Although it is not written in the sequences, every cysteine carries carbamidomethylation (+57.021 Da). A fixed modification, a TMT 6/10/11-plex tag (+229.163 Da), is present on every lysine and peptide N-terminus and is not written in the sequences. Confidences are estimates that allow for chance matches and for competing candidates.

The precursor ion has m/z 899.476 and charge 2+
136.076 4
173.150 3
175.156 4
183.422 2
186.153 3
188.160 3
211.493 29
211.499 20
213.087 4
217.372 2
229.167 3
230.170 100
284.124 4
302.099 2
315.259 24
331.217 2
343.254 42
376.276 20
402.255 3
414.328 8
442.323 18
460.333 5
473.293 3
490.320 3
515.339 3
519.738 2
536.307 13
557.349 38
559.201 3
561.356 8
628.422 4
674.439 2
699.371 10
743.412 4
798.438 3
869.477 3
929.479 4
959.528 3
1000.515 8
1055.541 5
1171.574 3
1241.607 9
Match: LVN[Deamidated]ADGEAVYCK, 99%
Chemical formula: C73[13C]8H130N16[15N]2O25S
Calculated mass: 1796.9384 Da
Matched intensity: 72%
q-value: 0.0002
Source protein: Catalase (Cat, P24270)
Protein's organism: Mus musculus
Order not shown by the fragments: A4-D5, G6-E7
Peaks accounted for: Imm-Y 136.08 | whole tag 230.17 | internal-N[Deamidated]AD 302.10 | a_1 315.26 | b_1 343.25 | y_1 376.28 | a_2 414.33 | b_2 442.32 | y_2 536.31 | b_3 557.35 | y_3 699.37 | b_5 743.41 | y_4 798.44 | y_5 869.48 | b_7 929.48 | b_8 1000.52 | y_7 1055.54 | y_9 1241.61

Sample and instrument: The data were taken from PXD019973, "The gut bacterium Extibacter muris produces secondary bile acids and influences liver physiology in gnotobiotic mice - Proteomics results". This sample is of Mus musculus origin. The proteins had been digested by trypsin. Spectra were acquired on Q Exactive HF.